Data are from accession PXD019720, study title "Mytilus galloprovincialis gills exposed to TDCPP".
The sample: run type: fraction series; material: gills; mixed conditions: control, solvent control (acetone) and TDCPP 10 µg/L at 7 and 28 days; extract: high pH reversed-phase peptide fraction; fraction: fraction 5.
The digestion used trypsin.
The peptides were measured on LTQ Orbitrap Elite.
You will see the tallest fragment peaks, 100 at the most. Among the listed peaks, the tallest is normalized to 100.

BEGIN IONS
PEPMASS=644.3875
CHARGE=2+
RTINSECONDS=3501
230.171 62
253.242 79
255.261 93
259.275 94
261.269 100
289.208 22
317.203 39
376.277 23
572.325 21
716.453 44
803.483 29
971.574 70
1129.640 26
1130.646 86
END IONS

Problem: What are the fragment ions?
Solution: 376.277 is y1; 716.453 is y5; 803.483 is y6; 971.574 is y8; 317.203 is b1; 572.325 is b4; 289.208 is a1; 230.171 is tag ion

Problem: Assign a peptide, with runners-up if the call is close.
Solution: (tmt)-SPASPSGVK(tmt)
Estimated confidence: confident, 99%
Not ruled out: n/a

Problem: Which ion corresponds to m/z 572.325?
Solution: The ion observed at m/z 572.325 is b4. It represents the first 4 residues (SPAS), charge 1+.

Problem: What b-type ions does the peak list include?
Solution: b1 and b4.

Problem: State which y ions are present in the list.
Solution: y1, y5, y6 and y8.

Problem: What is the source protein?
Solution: Antigen KI-67 (MGAL_10B066930, A0A8B6CXX8), residues 1340 to 1348 (shared; other genes: 1).